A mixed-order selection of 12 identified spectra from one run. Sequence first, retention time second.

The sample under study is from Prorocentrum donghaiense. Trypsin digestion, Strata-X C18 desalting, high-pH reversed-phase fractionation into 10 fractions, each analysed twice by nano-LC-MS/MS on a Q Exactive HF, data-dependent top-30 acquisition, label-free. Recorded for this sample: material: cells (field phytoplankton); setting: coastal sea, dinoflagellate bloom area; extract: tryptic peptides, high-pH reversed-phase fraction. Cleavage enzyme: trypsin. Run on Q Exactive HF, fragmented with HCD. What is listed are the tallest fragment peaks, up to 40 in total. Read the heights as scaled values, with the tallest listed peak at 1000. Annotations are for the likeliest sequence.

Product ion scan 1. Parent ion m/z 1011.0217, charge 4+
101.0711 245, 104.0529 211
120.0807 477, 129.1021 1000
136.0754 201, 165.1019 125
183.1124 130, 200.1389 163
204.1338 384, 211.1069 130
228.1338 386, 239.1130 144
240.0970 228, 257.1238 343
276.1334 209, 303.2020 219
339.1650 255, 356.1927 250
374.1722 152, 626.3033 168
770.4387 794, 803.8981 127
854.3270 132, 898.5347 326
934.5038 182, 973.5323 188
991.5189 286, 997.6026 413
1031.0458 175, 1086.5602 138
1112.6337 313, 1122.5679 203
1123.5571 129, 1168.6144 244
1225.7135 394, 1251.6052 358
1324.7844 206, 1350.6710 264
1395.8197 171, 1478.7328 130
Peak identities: 204.1338 -> y2, 303.2020 -> y3, 770.4387 -> y7, 898.5347 -> y8, 997.6026 -> y9, 1112.6337 -> y10, 1225.7135 -> y11, 1324.7844 -> y12, 1395.8197 -> y13, 973.5323 -> y19^2, 1031.0458 -> y20^2, 1168.6144 -> y22^2, 934.5038 -> b8, 991.5189 -> b9, 1122.5679 -> b10, 1251.6052 -> b11, 626.3033 -> b11^2, 1350.6710 -> b12, 1478.7328 -> b13, 803.8981 -> b14^2, 1123.5571 -> b31^3, 129.1021 -> y1-18, 1086.5602 -> y21-17^2, 200.1389 -> int. VQ-28, 228.1338 -> int. VQ, 257.1238 -> int. QQ, 276.1334 -> int. FQ, 356.1927 -> int. VQQ, 374.1722 -> int. PFE, 101.0711 -> imm. Q, 104.0529 -> imm. M, 120.0807 -> imm. F, 136.0754 -> imm. Y
Possible peptides:
1) LGVKPFEYGMEVQQVFQDGSTFSAAVLDVKPEQLVGK (99%)
RT (min): 55.1

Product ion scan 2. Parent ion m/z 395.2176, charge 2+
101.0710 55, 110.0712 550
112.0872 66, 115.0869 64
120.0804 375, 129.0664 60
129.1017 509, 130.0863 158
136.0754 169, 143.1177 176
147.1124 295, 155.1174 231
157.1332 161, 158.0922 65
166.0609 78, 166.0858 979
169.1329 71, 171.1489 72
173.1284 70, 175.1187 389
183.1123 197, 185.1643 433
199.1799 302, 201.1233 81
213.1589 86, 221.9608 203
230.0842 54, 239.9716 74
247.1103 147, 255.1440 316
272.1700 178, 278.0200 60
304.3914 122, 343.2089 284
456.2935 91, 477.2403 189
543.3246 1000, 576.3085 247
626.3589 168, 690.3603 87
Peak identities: 175.1187 -> y1, 272.1700 -> y2, 343.2089 -> y3, 456.2935 -> y4, 543.3246 -> y5, 690.3603 -> y6, 247.1103 -> b2, 158.0922 -> y1-17, 255.1440 -> y2-17, 626.3589 -> y6-64, 183.1123 -> b2-64, 112.0872 -> imm. R-17
Possible peptides:
1) VM[+15.9949]SIAPR (99%)
RT (min): 15.6

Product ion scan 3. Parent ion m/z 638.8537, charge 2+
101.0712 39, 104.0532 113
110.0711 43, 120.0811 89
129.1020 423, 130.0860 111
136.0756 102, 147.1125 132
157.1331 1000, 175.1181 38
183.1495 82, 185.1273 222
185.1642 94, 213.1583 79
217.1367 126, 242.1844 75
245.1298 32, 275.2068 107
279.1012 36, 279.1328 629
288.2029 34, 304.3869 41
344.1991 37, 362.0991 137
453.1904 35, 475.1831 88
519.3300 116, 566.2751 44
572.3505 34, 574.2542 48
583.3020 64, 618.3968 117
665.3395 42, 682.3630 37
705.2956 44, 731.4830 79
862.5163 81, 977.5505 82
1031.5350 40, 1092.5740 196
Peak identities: 147.1125 -> y1, 275.2068 -> y2, 519.3300 -> y4, 618.3968 -> y5, 731.4830 -> y6, 862.5163 -> y7, 977.5505 -> y8, 1092.5740 -> y9, 185.1273 -> b2, 129.1020 -> y1-18, 130.0860 -> y1-17, 157.1331 -> a2, 185.1642 -> int. IV-28, 213.1583 -> int. IV, 217.1367 -> int. MI-28, 242.1844 -> int. LK, 245.1298 -> int. MI, 344.1991 -> int. MIV, 362.0991 -> int. DDM, 475.1831 -> int. IDDM, 104.0532 -> imm. M
Possible peptides:
1) AIDDMIVMLKK (99%)
RT (min): 39.9

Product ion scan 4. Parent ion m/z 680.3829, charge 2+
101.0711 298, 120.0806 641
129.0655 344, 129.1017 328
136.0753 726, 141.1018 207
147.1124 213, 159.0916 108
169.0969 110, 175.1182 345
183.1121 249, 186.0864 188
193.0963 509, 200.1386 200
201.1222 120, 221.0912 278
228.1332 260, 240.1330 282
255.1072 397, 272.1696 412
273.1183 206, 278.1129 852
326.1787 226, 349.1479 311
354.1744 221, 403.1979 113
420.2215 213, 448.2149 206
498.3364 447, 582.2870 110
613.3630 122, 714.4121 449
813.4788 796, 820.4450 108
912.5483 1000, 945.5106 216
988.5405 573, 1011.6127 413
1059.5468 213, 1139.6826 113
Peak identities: 175.1182 -> y1, 272.1696 -> y2, 498.3364 -> y4, 613.3630 -> y5, 714.4121 -> y6, 813.4788 -> y7, 912.5483 -> y8, 1011.6127 -> y9, 1139.6826 -> y11, 221.0912 -> b2, 278.1129 -> b3, 349.1479 -> b4, 448.2149 -> b5, 193.0963 -> a2, 420.2215 -> a5, 101.0711 -> int. GA-28, 129.0655 -> int. GA, 183.1121 -> int. VT-18, 201.1222 -> int. VT, 228.1332 -> int. GAV, 136.0753 -> imm. Y
Possible peptides:
1) GYGAVVVTDLLPR (99%)
RT (min): 46.9

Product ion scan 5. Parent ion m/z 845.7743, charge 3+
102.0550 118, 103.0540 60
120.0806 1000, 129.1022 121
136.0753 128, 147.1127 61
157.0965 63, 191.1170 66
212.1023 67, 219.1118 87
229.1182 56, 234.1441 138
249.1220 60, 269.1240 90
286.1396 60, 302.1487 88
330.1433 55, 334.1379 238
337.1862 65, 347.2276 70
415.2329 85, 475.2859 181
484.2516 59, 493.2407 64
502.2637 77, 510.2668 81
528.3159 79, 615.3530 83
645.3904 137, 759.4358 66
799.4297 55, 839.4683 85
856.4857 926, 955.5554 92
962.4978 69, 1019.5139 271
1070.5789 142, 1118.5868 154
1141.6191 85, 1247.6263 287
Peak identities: 147.1127 -> y1, 234.1441 -> y2, 347.2276 -> y3, 475.2859 -> y5, 645.3904 -> y7, 759.4358 -> y8, 856.4857 -> y9, 955.5554 -> y10, 1070.5789 -> y11, 1141.6191 -> y12, 415.2329 -> b4, 528.3159 -> b5, 615.3530 -> b6, 799.4297 -> b8, 962.4978 -> b9, 1019.5139 -> b10, 1118.5868 -> b11, 1247.6263 -> b12, 129.1022 -> y1-18, 157.0965 -> int. GV, 191.1170 -> int. FA-28, 212.1023 -> int. PN, 219.1118 -> int. FA, 229.1182 -> int. VE, 269.1240 -> int. PNG, 286.1396 -> int. GVE, 302.1487 -> int. PGF, 334.1379 -> int. FAD, 502.2637 -> int. PGFLS, 510.2668 -> int. PNGLGA, 102.0550 -> imm. E, 120.0806 -> imm. F, 136.0753 -> imm. Y
Possible peptides:
1) LPGFLSPSYGVEFADVPNGLGALSK (99%)
RT (min): 54.1

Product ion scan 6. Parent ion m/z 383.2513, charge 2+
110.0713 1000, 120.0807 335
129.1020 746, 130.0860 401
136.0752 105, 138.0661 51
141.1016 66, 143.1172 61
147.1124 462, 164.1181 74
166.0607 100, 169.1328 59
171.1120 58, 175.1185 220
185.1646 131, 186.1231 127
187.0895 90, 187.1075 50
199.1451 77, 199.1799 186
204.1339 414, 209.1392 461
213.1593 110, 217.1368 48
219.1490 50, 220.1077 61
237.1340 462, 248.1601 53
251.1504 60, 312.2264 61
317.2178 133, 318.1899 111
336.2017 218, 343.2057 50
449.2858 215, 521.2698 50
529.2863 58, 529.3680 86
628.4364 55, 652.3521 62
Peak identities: 147.1124 -> y1, 204.1339 -> y2, 317.2178 -> y3, 529.3680 -> y5, 628.4364 -> y6, 237.1340 -> b2, 336.2017 -> b3, 449.2858 -> b4, 129.1020 -> y1-18, 130.0860 -> y1-17, 186.1231 -> y2-18, 187.1075 -> y2-17, 318.1899 -> b3-18, 209.1392 -> a2, 143.1172 -> int. IG-28, 171.1120 -> int. IG, 185.1646 -> int. VL-28, 199.1451 -> int. VV, 213.1593 -> int. VL, 312.2264 -> int. VVL, 110.0713 -> imm. H
Possible peptides:
1) HVVLIGK (99%)
RT (min): 17.9

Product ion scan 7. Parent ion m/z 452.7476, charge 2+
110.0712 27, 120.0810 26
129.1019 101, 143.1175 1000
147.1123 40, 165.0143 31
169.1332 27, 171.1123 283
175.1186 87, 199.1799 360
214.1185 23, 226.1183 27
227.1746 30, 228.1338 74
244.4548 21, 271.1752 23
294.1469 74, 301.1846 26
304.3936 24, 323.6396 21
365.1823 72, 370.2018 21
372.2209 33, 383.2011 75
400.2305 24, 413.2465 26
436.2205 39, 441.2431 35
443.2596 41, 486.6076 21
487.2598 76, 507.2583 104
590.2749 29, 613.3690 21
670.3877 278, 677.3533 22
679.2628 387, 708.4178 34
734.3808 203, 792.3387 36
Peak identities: 147.1123 -> y1, 294.1469 -> y2, 365.1823 -> y3, 436.2205 -> y4, 507.2583 -> y5, 677.3533 -> y7, 734.3808 -> y8, 171.1123 -> b2, 228.1338 -> b3, 129.1019 -> y1-18, 301.1846 -> y3-64, 372.2209 -> y4-64, 443.2596 -> y5-64, 670.3877 -> y8-64, 143.1175 -> a2, 214.1185 -> int. VGG
Possible peptides:
1) AVGGIAAAM[+15.9949]K (99%)
RT (min): 16.3

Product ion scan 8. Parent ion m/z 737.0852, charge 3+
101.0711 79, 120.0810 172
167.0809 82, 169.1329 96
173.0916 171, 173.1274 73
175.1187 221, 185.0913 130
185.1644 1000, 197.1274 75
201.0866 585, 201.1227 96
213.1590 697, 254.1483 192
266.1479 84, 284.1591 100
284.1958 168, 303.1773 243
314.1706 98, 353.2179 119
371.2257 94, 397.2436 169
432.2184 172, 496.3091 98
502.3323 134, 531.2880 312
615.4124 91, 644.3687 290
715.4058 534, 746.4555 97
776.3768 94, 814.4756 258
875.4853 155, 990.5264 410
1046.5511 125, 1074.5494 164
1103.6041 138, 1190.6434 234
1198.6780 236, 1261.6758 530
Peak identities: 175.1187 -> y1, 303.1773 -> y2, 432.2184 -> y3, 531.2880 -> y4, 266.1479 -> y4^2, 644.3687 -> y5, 715.4058 -> y6, 814.4756 -> y7, 1198.6780 -> y11, 201.0866 -> b2, 314.1706 -> b3, 173.0916 -> a2, 284.1591 -> int. PSV, 284.1958 -> int. LVA, 371.2257 -> int. SLVA, 397.2436 -> int. LPSV, 496.3091 -> int. PSVLV, 101.0711 -> imm. Q
Possible peptides:
1) AELPSVLVTTPSSLVALVEQR (99%)
RT (min): 55.5

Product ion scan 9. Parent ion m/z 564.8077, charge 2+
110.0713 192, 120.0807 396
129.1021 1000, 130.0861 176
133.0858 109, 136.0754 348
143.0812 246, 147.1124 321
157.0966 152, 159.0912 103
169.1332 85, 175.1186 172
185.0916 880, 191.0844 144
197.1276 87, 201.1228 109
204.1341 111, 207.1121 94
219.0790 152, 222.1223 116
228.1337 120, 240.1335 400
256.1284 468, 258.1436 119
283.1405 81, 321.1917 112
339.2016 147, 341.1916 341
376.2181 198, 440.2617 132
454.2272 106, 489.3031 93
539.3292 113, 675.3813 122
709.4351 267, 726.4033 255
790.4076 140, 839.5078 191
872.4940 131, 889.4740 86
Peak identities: 147.1124 -> y1, 376.2181 -> y3, 489.3031 -> y4, 675.3813 -> y5, 790.4076 -> y6, 889.4740 -> y7, 240.1335 -> b2, 339.2016 -> b3, 454.2272 -> b4, 129.1021 -> y1-18, 130.0861 -> y1-17, 258.1436 -> y2-17, 222.1223 -> b2-18, 321.1917 -> b3-18, 159.0912 -> imm. W
Possible peptides:
1) [-17.0265]-QKVDWLTQK (99%)
RT (min): 33.5

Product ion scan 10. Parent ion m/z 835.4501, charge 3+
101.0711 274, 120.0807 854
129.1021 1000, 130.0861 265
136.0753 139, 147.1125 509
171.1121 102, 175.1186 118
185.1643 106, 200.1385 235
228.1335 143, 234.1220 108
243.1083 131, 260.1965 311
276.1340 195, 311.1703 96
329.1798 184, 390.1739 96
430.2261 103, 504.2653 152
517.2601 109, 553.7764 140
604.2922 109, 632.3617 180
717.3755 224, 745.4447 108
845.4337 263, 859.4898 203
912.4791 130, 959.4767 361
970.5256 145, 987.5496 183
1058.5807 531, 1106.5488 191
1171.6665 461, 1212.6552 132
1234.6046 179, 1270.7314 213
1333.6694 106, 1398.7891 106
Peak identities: 147.1125 -> y1, 260.1965 -> y2, 504.2653 -> y4, 632.3617 -> y5, 745.4447 -> y6, 859.4898 -> y7, 987.5496 -> y8, 1058.5807 -> y9, 1171.6665 -> y10, 1270.7314 -> y11, 1398.7891 -> y12, 200.1385 -> b2, 329.1798 -> b3, 430.2261 -> b4, 517.2601 -> b5, 604.2922 -> b6, 717.3755 -> b7, 845.4337 -> b8, 959.4767 -> b9, 1106.5488 -> b10, 553.7764 -> b10^2, 1234.6046 -> b11, 1333.6694 -> b12, 129.1021 -> y1-18, 130.0861 -> y1-17, 970.5256 -> y8-17, 311.1703 -> b3-18, 228.1335 -> int. QV, 243.1083 -> int. QN, 276.1340 -> int. FQ, 390.1739 -> int. QNF, 101.0711 -> imm. Q, 120.0807 -> imm. F
Possible peptides:
1) KAETSSLQNFQVLAQNLKDEIK (99%)
RT (min): 47.0

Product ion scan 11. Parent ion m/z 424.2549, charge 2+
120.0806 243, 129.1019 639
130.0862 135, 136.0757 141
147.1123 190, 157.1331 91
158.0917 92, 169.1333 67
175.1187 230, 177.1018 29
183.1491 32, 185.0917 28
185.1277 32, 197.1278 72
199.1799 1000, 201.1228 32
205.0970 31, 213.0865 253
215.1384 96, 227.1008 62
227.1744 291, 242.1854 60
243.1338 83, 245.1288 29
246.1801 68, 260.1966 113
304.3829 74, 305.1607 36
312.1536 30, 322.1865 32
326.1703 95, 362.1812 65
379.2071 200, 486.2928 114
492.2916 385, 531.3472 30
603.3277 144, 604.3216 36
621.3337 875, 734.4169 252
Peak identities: 175.1187 -> y1, 322.1865 -> y2, 379.2071 -> y3, 492.2916 -> y4, 621.3337 -> y5, 734.4169 -> y6, 227.1744 -> b2, 158.0917 -> y1-17, 305.1607 -> y2-17, 362.1812 -> y3-17, 603.3277 -> y5-18, 199.1799 -> a2, 177.1018 -> int. GF-28, 205.0970 -> int. GF, 215.1384 -> int. LE-28, 243.1338 -> int. LE, 120.0806 -> imm. F
Possible peptides:
1) LLELGFR (99%)
RT (min): 39.4

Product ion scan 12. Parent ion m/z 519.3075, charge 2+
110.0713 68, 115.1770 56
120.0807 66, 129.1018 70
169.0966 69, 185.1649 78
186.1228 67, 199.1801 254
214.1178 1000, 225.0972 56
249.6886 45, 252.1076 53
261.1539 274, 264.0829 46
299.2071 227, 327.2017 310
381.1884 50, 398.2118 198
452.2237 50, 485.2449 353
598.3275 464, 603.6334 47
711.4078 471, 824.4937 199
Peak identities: 261.1539 -> y2, 398.2118 -> y3, 485.2449 -> y4, 598.3275 -> y5, 711.4078 -> y6, 824.4937 -> y7, 214.1178 -> b3, 327.2017 -> b4, 129.1018 -> y1-18, 381.1884 -> y3-17, 186.1228 -> a3, 299.2071 -> a4, 225.0972 -> int. SH, 252.1076 -> int. HN, 452.2237 -> int. ISHN, 110.0713 -> imm. H
Possible peptides:
1) GGVLIISHNK (99%)
RT (min): 20.6